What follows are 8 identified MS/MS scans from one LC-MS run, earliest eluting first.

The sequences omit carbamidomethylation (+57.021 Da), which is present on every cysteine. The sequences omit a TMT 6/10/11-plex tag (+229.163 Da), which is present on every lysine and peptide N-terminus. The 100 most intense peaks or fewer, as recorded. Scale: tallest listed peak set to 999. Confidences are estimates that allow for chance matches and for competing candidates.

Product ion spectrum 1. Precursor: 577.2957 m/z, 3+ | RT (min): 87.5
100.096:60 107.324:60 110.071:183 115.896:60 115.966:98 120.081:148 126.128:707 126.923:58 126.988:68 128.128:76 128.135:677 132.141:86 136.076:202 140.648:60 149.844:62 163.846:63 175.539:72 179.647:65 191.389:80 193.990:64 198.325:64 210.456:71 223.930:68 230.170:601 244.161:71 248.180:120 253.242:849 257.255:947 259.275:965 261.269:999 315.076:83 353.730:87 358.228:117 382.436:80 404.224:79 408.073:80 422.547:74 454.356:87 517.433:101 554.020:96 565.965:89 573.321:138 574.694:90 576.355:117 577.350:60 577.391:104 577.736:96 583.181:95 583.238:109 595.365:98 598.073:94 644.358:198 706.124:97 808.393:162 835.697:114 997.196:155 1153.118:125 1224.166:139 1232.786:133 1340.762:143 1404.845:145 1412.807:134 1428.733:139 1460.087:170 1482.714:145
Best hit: AGAGSATLSM(+15.99)AYAASR
Confidence: 90%
Next best: none
Peak annotations: tag reporter at 126.13; tag reporter at 128.13; tag reporter at 128.14; imm. Y at 136.08; tag ion at 230.17; b2+ at 358.23; y4+ at 404.22; b5+ at 573.32; b6+ at 644.36; y8-CH4SO+ at 808.39

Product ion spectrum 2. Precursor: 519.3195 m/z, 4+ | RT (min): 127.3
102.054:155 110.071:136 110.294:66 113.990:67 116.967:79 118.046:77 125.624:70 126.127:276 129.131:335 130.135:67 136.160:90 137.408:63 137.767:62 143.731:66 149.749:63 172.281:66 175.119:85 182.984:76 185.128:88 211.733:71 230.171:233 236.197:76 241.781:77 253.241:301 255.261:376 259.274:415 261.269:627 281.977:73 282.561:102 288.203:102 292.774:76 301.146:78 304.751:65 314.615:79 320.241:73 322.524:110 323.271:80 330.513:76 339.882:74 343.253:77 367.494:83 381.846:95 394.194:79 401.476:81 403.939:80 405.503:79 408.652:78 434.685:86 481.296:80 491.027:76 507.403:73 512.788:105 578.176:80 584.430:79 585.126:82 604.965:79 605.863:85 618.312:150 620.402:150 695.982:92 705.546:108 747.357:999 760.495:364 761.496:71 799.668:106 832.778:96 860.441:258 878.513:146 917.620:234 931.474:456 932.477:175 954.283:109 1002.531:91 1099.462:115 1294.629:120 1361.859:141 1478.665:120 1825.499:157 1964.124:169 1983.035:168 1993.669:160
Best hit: VCEEIAILPSKK
Confidence: 90%
Next best: none
Peak annotations: imm. E at 102.05; tag reporter at 126.13; tag reporter at 129.13; tag reporter at 130.14; tag ion at 230.17; b3+ at 618.31; b4+ at 747.36; b5+ at 860.44; y4+ at 917.62; b6+ at 931.47; b6+ isotope at 932.48

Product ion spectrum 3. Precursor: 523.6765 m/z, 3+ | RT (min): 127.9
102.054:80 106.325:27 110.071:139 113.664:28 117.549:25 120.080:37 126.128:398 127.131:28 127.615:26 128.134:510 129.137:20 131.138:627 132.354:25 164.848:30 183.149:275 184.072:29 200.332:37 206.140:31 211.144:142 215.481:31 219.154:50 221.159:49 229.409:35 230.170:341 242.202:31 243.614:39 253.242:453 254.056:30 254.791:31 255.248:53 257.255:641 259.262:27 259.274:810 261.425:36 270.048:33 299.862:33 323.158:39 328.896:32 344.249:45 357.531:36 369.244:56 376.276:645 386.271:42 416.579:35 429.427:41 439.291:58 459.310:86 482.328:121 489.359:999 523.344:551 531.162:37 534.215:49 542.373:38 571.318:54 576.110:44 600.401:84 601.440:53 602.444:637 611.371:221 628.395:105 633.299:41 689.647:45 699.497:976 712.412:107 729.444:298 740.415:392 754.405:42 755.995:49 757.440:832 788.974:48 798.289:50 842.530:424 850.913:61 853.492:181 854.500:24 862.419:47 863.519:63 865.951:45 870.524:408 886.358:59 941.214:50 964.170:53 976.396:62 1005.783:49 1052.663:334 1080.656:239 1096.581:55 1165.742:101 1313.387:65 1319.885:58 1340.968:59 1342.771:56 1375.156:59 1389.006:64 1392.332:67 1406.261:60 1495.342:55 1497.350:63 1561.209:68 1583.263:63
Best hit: RLEELPLLK
Confidence: 99%
Next best: none
Peak annotations: imm. E at 102.05; tag reporter at 126.13; tag reporter at 127.13; tag reporter at 128.13; tag reporter at 129.14; tag reporter at 131.14; int(LP-CO) at 183.15; int(LP) at 211.14; tag ion at 230.17; y1+ at 376.28; b1+ at 386.27; b2-NH3+ at 482.33; y2+ at 489.36; a3+ at 600.40; y3+ at 602.44; b3-NH3+ at 611.37; b3+ at 628.40; y4+ at 699.50; a4+ at 729.44; b4-NH3+ at 740.42; b4+ at 757.44; a5+ at 842.53; b5-NH3+ at 853.49; b5-NH3+ isotope at 854.50; b5+ at 870.52; y7-H2O+ at 1052.66; b7+ at 1080.66; y8-H2O+ at 1165.74

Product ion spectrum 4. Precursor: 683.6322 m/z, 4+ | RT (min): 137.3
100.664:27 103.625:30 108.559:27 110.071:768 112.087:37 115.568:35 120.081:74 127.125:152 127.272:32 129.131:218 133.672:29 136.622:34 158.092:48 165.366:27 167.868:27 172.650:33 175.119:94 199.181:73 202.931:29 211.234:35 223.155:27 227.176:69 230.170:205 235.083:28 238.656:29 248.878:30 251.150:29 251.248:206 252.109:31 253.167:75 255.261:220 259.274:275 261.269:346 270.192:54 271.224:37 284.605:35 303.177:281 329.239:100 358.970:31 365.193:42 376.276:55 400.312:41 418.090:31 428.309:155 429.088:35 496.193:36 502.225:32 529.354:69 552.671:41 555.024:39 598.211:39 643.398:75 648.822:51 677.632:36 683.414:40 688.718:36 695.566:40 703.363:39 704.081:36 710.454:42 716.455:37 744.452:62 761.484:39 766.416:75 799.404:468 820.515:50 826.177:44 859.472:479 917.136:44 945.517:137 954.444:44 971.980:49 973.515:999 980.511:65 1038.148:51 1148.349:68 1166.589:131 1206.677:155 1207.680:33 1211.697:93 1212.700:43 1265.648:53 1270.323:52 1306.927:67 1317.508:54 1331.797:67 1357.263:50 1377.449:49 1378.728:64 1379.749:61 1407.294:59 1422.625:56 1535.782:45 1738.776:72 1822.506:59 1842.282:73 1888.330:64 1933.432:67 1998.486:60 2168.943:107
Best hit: VVTGGTDNHLILVDLRPNGIDGAR
Confidence: 90%
Next best: none
Peak annotations: imm. H at 110.07; imm. R-NH3 at 112.09; tag reporter at 127.13; tag reporter at 129.13; y1-NH3+ at 158.09; y1+ at 175.12; int(LI-CO) at 199.18; int(HL-CO) at 223.16; int(LI) at 227.18; tag ion at 230.17; int(HL) at 251.15; int(NH) at 252.11; int(LR) at 270.19; y3+ at 303.18; b1+ at 329.24; int(NHL) at 365.19; a2+ at 400.31; b2+ at 428.31; b3+ at 529.35; b5+ at 643.40; a6+ at 716.46; b6+ at 744.45; y8+ at 799.40; b7+ at 859.47; a8+ at 945.52; b8+ at 973.52; y11-NH3+ at 1166.59; y12-NH3+ at 1265.65

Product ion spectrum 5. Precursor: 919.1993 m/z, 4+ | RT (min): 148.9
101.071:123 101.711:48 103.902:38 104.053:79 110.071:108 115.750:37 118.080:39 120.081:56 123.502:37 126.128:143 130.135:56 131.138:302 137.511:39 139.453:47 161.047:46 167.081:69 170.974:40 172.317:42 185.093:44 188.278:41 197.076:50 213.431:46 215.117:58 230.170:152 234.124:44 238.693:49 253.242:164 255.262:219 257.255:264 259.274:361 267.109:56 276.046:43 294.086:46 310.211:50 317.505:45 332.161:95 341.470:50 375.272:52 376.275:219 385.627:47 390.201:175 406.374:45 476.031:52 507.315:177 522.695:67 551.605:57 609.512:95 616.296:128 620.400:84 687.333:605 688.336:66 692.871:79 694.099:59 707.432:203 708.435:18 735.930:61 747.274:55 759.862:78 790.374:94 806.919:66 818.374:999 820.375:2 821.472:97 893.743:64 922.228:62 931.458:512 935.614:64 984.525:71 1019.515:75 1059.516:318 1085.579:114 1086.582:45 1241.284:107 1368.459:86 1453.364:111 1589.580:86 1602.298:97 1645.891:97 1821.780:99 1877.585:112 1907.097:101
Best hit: CPEAMLQPSFLGM(+15.99)ESQGLHETTYNSIMK
Confidence: 90%
Next best: none
Peak annotations: imm. Q at 101.07; imm. M at 104.05; imm. H at 110.07; imm. F at 120.08; tag reporter at 126.13; tag reporter at 130.14; tag reporter at 131.14; int(PS-H2O) at 167.08; int(PS) at 185.09; tag ion at 230.17; int(HE) at 267.11; int(PSF) at 332.16; y1+ at 376.28; b1+ at 390.20; y2+ at 507.32; b3+ at 616.30; y3+ at 620.40; b4+ at 687.33; b4+ isotope at 688.34; y4+ at 707.43; y4+ isotope at 708.44; a5+ at 790.37; b5+ at 818.37; y5+ at 821.47; b6+ at 931.46; b7+ at 1059.52; y7+ at 1085.58; y7+ isotope at 1086.58

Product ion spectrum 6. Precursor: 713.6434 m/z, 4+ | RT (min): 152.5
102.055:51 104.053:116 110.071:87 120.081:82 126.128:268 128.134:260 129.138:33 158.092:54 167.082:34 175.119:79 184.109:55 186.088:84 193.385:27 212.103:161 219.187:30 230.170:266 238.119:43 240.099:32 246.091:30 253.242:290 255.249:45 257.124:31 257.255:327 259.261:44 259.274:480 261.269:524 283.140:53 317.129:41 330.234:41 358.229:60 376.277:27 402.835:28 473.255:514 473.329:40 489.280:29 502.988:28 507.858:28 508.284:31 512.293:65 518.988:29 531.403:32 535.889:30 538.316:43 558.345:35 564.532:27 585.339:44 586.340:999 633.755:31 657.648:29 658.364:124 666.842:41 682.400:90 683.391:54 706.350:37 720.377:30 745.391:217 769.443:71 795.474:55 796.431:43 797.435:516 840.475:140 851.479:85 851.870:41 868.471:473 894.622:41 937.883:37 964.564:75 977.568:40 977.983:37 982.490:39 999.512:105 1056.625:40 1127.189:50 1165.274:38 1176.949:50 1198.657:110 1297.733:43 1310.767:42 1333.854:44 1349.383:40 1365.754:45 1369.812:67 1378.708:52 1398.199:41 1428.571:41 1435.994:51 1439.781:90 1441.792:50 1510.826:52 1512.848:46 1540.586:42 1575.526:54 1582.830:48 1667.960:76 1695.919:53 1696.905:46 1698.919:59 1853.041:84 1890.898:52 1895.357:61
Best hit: QDLPNAMNAAEVTDKLGLHSLR
Confidence: 99%
Next best: none
Peak annotations: imm. E at 102.06; imm. M at 104.05; imm. H at 110.07; tag reporter at 126.13; tag reporter at 128.13; tag reporter at 129.14; y1-NH3+ at 158.09; y1+ at 175.12; tag ion at 230.17; int(NAA) at 257.12; int(PNA) at 283.14; int(NAM) at 317.13; a1+ at 330.23; b1+ at 358.23; b2+ at 473.26; y4+ at 512.29; a3+ at 558.35; b3+ at 586.34; y6+ at 682.40; b4+ at 683.39; a5+ at 769.44; b5+ at 797.44; a6+ at 840.48; b6+ at 868.47; b7-NH3+ at 982.49; b7+ at 999.51; y13+ at 1667.96; y15+ at 1853.04

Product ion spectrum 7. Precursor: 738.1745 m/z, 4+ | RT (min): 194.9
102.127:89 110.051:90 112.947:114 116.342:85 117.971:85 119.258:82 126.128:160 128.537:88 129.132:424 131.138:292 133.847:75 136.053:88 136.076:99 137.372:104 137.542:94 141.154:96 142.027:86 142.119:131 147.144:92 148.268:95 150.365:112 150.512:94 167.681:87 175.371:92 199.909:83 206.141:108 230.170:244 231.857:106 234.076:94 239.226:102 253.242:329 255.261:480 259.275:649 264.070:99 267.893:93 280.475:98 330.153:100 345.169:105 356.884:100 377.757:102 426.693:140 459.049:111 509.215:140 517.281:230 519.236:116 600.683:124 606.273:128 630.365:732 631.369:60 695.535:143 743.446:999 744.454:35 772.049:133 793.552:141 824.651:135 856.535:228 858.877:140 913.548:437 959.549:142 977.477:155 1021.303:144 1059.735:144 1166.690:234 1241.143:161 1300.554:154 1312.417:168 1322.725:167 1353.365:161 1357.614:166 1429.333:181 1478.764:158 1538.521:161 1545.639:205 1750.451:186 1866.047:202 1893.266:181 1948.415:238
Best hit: GTELLLGVDALGLNVYEKDDK
Confidence: 90%
Next best: none
Peak annotations: tag reporter at 126.13; tag reporter at 129.13; tag reporter at 131.14; imm. Y at 136.08; tag ion at 230.17; b3+ at 517.28; b4+ at 630.37; b4+ isotope at 631.37; b5+ at 743.45; b5+ isotope at 744.45; b6+ at 856.54; b7+ at 913.55

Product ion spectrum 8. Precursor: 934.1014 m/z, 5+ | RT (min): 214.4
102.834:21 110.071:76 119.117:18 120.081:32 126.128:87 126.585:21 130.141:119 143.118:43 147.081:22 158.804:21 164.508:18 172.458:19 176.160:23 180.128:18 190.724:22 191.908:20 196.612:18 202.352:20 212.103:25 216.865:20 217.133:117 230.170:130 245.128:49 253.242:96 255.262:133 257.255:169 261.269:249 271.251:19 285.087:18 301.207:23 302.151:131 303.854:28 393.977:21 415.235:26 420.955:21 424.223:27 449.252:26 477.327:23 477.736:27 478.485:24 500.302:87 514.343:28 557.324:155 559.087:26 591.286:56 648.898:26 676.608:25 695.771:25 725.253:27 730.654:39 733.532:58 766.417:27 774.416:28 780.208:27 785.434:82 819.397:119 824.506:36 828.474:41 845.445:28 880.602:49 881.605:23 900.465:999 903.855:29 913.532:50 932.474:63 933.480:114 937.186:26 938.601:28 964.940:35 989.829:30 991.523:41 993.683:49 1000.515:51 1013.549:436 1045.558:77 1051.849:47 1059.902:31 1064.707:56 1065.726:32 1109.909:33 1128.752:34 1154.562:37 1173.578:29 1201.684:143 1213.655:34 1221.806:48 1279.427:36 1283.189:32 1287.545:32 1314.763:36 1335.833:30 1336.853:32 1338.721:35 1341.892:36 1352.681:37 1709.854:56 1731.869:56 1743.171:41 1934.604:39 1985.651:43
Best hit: AAQGIDDIPFGITSNTDIFKEYEMESDGVALFKK
Confidence: 90%
Next best: none
Peak annotations: imm. F at 120.08; tag reporter at 126.13; tag reporter at 130.14; y1-NH3++ at 180.13; tag ion at 230.17; b1+ at 301.21; int(PFG) at 302.15; int(IPFG) at 415.24; b3+ at 500.30; b4+ at 557.32; y2+ at 733.53; b6+ at 785.43; y3+ at 880.60; y3+ isotope at 881.61; b7+ at 900.47; y4+ at 993.68; b8+ at 1013.55; y8+ at 1335.83

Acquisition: The material is from Mytilus galloprovincialis. Mediterranean mussels were exposed for 7 and 28 days to seawater (control), an acetone solvent control, or 10 µg/L of the flame retardant TDCPP, and their gill proteomes were compared. Gill protein pools from the six treatments were labelled with TMT 6-plex, with one pool per treatment in each of three multiplexed experiments. Each experiment was split into eight high-pH reversed-phase fractions. Enzyme used for proteolysis: trypsin. Measurements were performed with LTQ Orbitrap Elite as the instrument.